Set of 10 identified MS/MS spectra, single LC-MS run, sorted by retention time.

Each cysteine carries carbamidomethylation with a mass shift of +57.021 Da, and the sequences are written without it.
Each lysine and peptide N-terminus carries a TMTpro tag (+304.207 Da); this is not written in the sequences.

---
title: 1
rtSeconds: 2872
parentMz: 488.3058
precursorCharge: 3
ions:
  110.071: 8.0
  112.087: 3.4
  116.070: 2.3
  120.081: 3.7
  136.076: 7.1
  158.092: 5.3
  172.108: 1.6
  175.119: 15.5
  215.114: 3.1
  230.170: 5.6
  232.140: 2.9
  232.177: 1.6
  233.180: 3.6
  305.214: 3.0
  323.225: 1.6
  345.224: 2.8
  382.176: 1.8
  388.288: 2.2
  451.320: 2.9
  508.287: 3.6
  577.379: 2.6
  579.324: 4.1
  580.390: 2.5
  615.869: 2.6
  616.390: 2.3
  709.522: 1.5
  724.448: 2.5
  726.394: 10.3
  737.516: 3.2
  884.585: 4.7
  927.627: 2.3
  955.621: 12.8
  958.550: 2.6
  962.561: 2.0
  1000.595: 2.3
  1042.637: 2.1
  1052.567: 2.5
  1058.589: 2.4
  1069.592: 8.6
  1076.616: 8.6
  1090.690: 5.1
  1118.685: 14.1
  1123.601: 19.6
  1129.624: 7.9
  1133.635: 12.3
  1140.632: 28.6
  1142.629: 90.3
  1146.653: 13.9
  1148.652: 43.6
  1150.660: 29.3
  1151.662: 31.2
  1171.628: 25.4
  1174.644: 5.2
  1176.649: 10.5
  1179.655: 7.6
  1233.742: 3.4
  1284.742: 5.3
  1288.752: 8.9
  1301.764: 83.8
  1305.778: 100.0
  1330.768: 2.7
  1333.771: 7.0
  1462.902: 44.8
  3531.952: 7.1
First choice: KFAYLGR (prob. 90%)
Mass error: +0.2 ppm; Backbone bonds with an ion: 6 of 6; Order taken from the database: none
Explained peaks: 175.119 = y1 | 232.140 = y2 | 345.224 = y3 | 508.287 = y4 | 579.324 = y5 | 726.394 = y6 | 737.516 = b1 | 884.585 = b2 | 955.621 = b3 | 1118.685 = b4 | 616.390 = b5^2 | 158.092 = y1-NH3 | 215.114 = y2-NH3 | 709.522 = a1 | 927.627 = a3 | 1090.690 = a4 | 1462.902 = precursor | 112.087 = imm. R-NH3 | 120.081 = imm. F | 136.076 = imm. Y | 305.214 = cleaved tag

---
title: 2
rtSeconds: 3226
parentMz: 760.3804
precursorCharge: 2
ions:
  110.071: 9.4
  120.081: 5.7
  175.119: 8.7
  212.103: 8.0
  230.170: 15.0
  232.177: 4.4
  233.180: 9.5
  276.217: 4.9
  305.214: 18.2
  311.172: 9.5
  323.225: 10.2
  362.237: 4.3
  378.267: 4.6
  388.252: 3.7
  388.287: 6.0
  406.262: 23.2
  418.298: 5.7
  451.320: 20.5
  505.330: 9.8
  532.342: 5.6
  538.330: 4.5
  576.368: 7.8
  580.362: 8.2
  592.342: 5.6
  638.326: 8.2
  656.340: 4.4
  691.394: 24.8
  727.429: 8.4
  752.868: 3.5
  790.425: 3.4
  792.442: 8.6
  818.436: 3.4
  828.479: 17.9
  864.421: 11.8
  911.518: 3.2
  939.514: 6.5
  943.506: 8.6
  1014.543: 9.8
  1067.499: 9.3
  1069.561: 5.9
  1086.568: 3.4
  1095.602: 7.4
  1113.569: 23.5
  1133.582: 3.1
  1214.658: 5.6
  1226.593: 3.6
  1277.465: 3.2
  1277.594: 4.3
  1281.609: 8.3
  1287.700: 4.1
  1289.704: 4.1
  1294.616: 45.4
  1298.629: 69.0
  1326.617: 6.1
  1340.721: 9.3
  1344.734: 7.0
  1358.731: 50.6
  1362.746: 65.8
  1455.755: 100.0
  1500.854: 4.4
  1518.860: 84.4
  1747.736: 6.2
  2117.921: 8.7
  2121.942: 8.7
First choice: M[Oxidation]GFPEAASSFR (prob. 90%)
Mass error: +0.1 ppm; Backbone bonds with an ion: 3 of 10; Order taken from the database: M1-F3, P4-E5, A6-F10
Explained peaks: 175.119 = y1 | 638.326 = y6 | 864.421 = y8 | 656.340 = b3 | 592.342 = b3-CH4SO | 818.436 = b5-CH4SO | 120.081 = imm. F | 305.214 = cleaved tag
Likely interfering peptide: TVADTFEK [z=2] - 451.320 = y1 | 505.330 = b2 | 576.368 = b3 | 580.362 = y2 | 691.394 = b4 | 727.429 = y3 | 792.442 = b5 | 828.479 = y4 | 939.514 = b6 | 943.506 = y5 | 1014.543 = y6

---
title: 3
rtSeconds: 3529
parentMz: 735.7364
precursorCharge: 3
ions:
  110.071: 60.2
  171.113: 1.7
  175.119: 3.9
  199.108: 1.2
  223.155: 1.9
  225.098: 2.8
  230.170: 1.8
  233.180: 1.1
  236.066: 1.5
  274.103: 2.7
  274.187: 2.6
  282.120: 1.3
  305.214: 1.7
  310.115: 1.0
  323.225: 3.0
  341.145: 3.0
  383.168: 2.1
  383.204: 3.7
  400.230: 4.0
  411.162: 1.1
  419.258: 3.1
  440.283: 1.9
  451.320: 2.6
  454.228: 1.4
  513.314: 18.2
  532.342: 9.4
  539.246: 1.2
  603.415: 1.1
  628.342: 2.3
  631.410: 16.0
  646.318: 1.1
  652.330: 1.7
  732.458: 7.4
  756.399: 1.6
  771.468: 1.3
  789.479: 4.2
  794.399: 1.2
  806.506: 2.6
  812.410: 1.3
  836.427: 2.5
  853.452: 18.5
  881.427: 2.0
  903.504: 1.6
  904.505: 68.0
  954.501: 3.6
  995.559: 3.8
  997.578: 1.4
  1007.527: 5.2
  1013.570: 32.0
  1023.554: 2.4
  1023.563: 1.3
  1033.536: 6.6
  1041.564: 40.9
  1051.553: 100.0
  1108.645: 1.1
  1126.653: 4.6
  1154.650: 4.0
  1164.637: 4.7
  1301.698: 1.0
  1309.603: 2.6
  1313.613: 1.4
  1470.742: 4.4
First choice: NLVTGDHIPTPQDLPQR (prob. 99%)
Mass error: -0.0 ppm; Backbone bonds with an ion: 15 of 16; From protein: Alpha-endosulfine (Ensa, P60841); Order taken from the database: P15-Q16
Explained peaks: 175.119 = y1 | 400.230 = y3 | 513.314 = y4 | 628.342 = y5 | 756.399 = y6 | 853.452 = y7 | 954.501 = y8 | 1051.553 = y9 | 1164.637 = y10 | 1301.698 = y11 | 419.258 = b1 | 532.342 = b2 | 631.410 = b3 | 732.458 = b4 | 789.479 = b5 | 904.505 = b6 | 1041.564 = b7 | 1154.650 = b8 | 383.204 = y3-NH3 | 836.427 = y7-NH3 | 1033.536 = y9-H2O | 771.468 = b5-H2O | 1023.554 = b7-H2O | 1007.527 = b16-NH3^2 | 603.415 = a3 | 1013.570 = a7 | 1126.653 = a8 | 171.113 = int(PT-CO) | 199.108 = int(PT) | 274.103 = int(TGD) | 310.115 = int(GDH) | 341.145 = int(PQD) | 411.162 = int(TGDH) | 454.228 = int(PQDL) | 539.246 = int(PTPQD) | 652.330 = int(PTPQDL) | 110.071 = imm. H | 305.214 = cleaved tag

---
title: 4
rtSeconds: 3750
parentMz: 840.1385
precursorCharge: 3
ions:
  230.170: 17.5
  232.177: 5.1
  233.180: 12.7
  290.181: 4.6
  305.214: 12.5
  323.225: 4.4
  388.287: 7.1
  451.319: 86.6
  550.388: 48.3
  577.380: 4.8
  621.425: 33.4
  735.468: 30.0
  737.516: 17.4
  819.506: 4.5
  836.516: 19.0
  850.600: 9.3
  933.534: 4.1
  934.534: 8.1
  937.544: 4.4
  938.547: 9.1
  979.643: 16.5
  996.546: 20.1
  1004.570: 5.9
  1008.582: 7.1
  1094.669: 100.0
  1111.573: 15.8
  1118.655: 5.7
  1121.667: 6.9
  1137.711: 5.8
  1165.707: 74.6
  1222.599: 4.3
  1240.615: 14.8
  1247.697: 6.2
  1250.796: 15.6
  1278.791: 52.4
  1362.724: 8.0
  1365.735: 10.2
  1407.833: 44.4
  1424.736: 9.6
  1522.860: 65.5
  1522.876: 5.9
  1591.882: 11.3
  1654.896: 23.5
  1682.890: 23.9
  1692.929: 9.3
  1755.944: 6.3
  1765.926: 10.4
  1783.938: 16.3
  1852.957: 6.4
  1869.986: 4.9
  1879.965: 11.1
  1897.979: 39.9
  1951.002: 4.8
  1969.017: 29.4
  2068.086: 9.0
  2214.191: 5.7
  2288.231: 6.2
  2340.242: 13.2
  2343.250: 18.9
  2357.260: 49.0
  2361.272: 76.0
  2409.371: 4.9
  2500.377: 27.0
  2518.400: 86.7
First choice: KLEDAIEDCTNAVK (prob. 99%)
Mass error: +0.3 ppm; Backbone bonds with an ion: 13 of 13; From protein: DnaJ homolog subfamily C member 7 (Dnajc7, A0A0G2K435); Order taken from the database: none
Explained peaks: 451.319 = y1 | 550.388 = y2 | 621.425 = y3 | 735.468 = y4 | 836.516 = y5 | 996.546 = y6 | 1111.573 = y7 | 1240.615 = y8 | 1424.736 = y10 | 737.516 = b1 | 850.600 = b2 | 979.643 = b3 | 1094.669 = b4 | 1165.707 = b5 | 1278.791 = b6 | 1407.833 = b7 | 1522.860 = b8 | 1682.890 = b9 | 1783.938 = b10 | 1897.979 = b11 | 1969.017 = b12 | 2068.086 = b13 | 1222.599 = y8-H2O | 1765.926 = b10-H2O | 1879.965 = b11-H2O | 1951.002 = b12-H2O | 1137.711 = a5 | 1250.796 = a6 | 1654.896 = a9 | 1755.944 = a10 | 1869.986 = a11 | 2518.400 = precursor | 305.214 = cleaved tag

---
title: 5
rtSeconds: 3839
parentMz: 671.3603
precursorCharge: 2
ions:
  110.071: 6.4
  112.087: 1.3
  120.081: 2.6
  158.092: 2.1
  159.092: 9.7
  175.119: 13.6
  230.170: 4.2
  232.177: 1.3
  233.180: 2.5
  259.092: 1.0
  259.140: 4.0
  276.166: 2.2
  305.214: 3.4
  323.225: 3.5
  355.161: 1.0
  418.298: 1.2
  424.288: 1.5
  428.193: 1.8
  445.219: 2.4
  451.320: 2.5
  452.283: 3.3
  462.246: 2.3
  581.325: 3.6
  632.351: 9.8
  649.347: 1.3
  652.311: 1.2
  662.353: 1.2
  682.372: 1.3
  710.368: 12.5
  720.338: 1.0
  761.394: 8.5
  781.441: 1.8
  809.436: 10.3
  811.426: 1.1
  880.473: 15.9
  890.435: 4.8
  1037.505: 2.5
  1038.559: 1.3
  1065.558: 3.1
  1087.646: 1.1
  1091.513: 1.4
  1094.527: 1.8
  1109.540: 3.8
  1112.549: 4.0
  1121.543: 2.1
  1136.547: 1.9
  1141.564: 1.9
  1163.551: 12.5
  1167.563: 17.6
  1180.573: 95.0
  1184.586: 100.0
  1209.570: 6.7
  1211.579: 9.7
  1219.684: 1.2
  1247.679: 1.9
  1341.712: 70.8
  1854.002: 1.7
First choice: FEEVAWTR (prob. 99%)
Mass error: +0.8 ppm; Backbone bonds with an ion: 7 of 7; From protein: Neuroligin-1 (Nlgn1, Q62765); Order taken from the database: none
Explained peaks: 175.119 = y1 | 276.166 = y2 | 462.246 = y3 | 632.351 = y5 | 761.394 = y6 | 890.435 = y7 | 452.283 = b1 | 581.325 = b2 | 710.368 = b3 | 809.436 = b4 | 880.473 = b5 | 158.092 = y1-NH3 | 259.140 = y2-NH3 | 445.219 = y3-NH3 | 424.288 = a1 | 682.372 = a3 | 781.441 = a4 | 662.353 = precursor-H2O^2 | 1341.712 = precursor | 112.087 = imm. R-NH3 | 120.081 = imm. F | 159.092 = imm. W | 305.214 = cleaved tag

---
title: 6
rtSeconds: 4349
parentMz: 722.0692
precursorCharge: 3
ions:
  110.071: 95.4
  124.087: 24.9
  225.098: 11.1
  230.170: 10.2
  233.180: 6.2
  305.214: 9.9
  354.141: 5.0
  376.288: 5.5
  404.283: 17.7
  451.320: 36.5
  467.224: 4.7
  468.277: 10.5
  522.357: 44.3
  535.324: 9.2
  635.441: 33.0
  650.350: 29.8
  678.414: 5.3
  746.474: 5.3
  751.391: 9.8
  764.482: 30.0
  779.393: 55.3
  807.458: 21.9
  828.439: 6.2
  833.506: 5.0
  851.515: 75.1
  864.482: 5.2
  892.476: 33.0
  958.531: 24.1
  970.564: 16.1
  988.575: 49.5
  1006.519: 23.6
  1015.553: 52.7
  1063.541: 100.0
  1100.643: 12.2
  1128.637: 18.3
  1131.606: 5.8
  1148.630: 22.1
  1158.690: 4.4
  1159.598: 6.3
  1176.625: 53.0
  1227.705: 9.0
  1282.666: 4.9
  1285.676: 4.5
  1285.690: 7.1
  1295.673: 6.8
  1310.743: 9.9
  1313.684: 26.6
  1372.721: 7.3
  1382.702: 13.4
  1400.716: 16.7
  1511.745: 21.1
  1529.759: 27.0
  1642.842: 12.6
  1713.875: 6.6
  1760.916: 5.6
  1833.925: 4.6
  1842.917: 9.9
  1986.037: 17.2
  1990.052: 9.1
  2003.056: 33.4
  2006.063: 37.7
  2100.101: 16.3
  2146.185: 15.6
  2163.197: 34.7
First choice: VMDELNGLHSELAK (prob. 99%)
Mass error: +0.1 ppm; Backbone bonds with an ion: 13 of 13; From protein: DCC-interacting protein 13-beta (Appl2, B4F779); Order taken from the database: none
Explained peaks: 451.320 = y1 | 522.357 = y2 | 635.441 = y3 | 764.482 = y4 | 851.515 = y5 | 988.575 = y6 | 1158.690 = y8 | 1760.916 = y13 | 404.283 = b1 | 535.324 = b2 | 650.350 = b3 | 779.393 = b4 | 892.476 = b5 | 1006.519 = b6 | 1063.541 = b7 | 1176.625 = b8 | 1313.684 = b9 | 1400.716 = b10 | 1529.759 = b11 | 1642.842 = b12 | 1713.875 = b13 | 746.474 = y4-H2O | 833.506 = y5-H2O | 970.564 = y6-H2O | 1159.598 = b8-NH3 | 1295.673 = b9-H2O | 1382.702 = b10-H2O | 1511.745 = b11-H2O | 376.288 = a1 | 864.482 = a5 | 1148.630 = a8 | 1285.690 = a9 | 1372.721 = a10 | 225.098 = int(HS) | 354.141 = int(HSE) | 467.224 = int(LHSE) | 110.071 = imm. H | 305.214 = cleaved tag

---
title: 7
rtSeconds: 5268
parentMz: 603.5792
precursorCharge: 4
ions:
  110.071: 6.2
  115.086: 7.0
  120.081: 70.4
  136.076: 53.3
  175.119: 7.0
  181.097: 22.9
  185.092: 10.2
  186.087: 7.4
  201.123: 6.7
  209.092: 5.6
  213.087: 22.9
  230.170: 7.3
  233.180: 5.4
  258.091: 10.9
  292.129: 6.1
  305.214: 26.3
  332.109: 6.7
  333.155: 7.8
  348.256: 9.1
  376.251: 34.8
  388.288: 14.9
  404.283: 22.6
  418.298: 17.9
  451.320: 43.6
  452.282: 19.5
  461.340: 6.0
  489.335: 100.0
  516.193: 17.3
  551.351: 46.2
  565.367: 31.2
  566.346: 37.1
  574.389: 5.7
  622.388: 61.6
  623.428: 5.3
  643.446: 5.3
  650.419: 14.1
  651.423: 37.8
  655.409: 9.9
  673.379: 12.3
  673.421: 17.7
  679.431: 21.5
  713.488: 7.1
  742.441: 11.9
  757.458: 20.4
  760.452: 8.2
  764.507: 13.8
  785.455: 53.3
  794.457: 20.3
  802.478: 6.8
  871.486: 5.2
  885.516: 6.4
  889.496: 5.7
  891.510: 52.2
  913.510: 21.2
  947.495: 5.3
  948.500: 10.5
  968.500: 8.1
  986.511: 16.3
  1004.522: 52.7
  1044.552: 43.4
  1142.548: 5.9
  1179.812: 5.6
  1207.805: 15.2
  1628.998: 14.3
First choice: ALPSSEDLANFAPDLDK (prob. 99%)
Mass error: -0.0 ppm; Backbone bonds with an ion: 11 of 16; From protein: Dynamin-like GTPase OPA1, mitochondrial (Opa1, Q2TA68); Order taken from the database: P3-S4, L8-A12
Explained peaks: 451.320 = y1 | 566.346 = y2 | 679.431 = y3 | 794.457 = y4 | 891.510 = y5 | 376.251 = b1 | 489.335 = b2 | 673.421 = b4 | 760.452 = b5 | 889.496 = b6 | 1004.522 = b7 | 655.409 = b4-H2O | 742.441 = b5-H2O | 871.486 = b6-H2O | 986.511 = b7-H2O | 348.256 = a1 | 461.340 = a2 | 185.092 = int(PS) | 186.087 = int(AN) | 213.087 = int(PD) | 332.109 = int(SED) | 333.155 = int(ANF) | 516.193 = int(PSSED) | 120.081 = imm. F | 305.214 = cleaved tag

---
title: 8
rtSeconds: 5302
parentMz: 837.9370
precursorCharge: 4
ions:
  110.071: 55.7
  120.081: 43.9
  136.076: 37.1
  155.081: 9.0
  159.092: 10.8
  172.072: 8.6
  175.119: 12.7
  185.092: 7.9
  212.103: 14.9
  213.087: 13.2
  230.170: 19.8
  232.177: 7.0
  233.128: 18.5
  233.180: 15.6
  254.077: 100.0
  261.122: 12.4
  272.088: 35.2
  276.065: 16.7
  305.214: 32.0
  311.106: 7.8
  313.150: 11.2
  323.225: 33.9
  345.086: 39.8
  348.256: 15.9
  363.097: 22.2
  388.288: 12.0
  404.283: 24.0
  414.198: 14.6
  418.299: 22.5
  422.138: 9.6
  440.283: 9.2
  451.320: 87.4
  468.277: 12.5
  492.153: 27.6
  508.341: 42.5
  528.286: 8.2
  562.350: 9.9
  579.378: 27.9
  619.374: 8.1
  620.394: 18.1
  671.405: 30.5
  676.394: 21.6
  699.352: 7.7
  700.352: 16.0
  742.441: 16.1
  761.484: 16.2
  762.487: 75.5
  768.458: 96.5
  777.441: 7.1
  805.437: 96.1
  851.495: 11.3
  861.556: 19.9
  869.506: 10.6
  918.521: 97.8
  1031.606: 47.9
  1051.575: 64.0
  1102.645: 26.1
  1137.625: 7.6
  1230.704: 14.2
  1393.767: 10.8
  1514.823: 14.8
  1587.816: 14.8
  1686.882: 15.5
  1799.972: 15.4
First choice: VTNGELLAQYM[Oxidation]AEAASELGPNTPYGK (prob. 99%)
Mass error: -0.5 ppm; Backbone bonds with an ion: 15 of 25; From protein: Endophilin-B2 (Sh3glb2, Q5PPJ9); Order taken from the database: T2-N3, M11-L18, G19-N21
Explained peaks: 451.320 = y1 | 508.341 = y2 | 671.405 = y3 | 768.458 = y4 | 869.506 = y5 | 1137.625 = y8 | 404.283 = b1 | 619.374 = b3 | 676.394 = b4 | 805.437 = b5 | 918.521 = b6 | 1031.606 = b7 | 1102.645 = b8 | 1230.704 = b9 | 1393.767 = b10 | 851.495 = y5-H2O | 777.441 = a5 | 313.150 = int(PNT) | 414.198 = int(NGEL) | 136.076 = imm. Y | 305.214 = cleaved tag

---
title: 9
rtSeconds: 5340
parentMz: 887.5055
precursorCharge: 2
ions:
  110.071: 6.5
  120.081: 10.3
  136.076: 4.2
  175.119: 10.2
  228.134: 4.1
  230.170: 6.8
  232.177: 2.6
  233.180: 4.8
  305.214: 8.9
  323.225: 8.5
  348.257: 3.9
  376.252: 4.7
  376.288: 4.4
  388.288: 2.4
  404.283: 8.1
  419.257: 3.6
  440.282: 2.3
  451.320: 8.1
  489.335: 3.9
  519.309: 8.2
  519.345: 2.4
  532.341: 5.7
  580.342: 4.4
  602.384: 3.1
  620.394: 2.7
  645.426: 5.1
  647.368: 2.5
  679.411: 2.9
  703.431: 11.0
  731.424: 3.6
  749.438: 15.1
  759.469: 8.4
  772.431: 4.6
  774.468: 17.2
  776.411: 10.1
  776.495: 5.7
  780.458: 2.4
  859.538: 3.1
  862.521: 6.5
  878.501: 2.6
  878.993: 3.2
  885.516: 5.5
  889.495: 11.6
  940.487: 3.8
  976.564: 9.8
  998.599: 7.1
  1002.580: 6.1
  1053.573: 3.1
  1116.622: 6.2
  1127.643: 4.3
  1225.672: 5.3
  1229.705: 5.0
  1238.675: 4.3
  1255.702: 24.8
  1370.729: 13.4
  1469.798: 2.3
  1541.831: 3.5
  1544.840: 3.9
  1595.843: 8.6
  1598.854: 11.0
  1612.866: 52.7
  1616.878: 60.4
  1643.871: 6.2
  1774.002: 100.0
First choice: VDQEIINIIQER (prob. 99%)
Mass error: +0.4 ppm; Backbone bonds with an ion: 9 of 11; From protein: NADH dehydrogenase [ubiquinone] 1 beta subcomplex subunit 10 (Ndufb10, A6HCX0); Order taken from the database: I9-E11
Explained peaks: 175.119 = y1 | 772.431 = y6 | 885.516 = y7 | 998.599 = y8 | 1127.643 = y9 | 1255.702 = y10 | 1370.729 = y11 | 404.283 = b1 | 519.309 = b2 | 647.368 = b3 | 776.411 = b4 | 889.495 = b5 | 1002.580 = b6 | 1116.622 = b7 | 1229.705 = b8 | 1238.675 = y10-NH3 | 376.288 = a1 | 878.501 = precursor-H2O^2 | 878.993 = precursor-NH3^2 | 1774.002 = precursor | 305.214 = cleaved tag

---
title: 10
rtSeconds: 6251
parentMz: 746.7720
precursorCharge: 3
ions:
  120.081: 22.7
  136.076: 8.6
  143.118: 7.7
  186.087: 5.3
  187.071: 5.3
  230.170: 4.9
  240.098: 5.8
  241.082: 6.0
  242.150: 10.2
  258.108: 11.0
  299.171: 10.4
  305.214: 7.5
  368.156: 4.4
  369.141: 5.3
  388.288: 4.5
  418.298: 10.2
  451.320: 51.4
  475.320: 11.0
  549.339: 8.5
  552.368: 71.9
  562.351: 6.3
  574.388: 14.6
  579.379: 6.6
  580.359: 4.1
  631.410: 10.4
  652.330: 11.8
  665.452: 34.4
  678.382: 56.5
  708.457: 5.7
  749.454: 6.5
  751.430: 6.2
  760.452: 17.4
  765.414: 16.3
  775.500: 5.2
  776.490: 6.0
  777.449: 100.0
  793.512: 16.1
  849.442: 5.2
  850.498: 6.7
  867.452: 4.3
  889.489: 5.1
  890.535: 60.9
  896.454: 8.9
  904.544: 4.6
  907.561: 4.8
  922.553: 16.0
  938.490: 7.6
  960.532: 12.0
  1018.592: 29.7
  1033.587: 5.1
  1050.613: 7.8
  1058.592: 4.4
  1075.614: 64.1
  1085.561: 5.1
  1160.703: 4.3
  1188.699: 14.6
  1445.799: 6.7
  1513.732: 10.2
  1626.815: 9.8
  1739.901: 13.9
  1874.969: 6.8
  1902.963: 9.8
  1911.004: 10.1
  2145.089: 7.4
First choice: LMEVLQGLQEQLTK (prob. 99%)
Mass error: -0.4 ppm; Backbone bonds with an ion: 13 of 13; From protein: Bridge-like lipid transfer protein family member 3A (Bltp3a, A0A8I5ZTR4); Order taken from the database: none
Explained peaks: 451.320 = y1 | 552.368 = y2 | 665.452 = y3 | 793.512 = y4 | 922.553 = y5 | 1050.613 = y6 | 418.298 = b1 | 549.339 = b2 | 678.382 = b3 | 777.449 = b4 | 890.535 = b5 | 1018.592 = b6 | 1075.614 = b7 | 1188.699 = b8 | 1445.799 = b10 | 775.500 = y4-H2O | 776.490 = y4-NH3 | 904.544 = y5-H2O | 1033.587 = y6-NH3 | 1058.592 = b7-NH3 | 749.454 = a4 | 1160.703 = a8 | 186.087 = int(QG) | 240.098 = int(QE-H2O) | 242.150 = int(LQ) | 258.108 = int(QE) | 299.171 = int(LQG) | 305.214 = cleaved tag

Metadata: Sample source (organism): Rattus norvegicus. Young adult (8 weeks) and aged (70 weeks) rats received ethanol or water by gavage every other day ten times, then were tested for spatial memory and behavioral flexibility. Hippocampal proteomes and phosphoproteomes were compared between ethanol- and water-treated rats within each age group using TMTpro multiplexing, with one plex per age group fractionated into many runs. Sample details: material: hippocampus; time: aged (70 weeks old at start); tmt mix: ethanol gavage and water gavage rats; fraction: 24. Proteins were subjected to digestion with trypsin. Spectra were acquired on Q Exactive HF.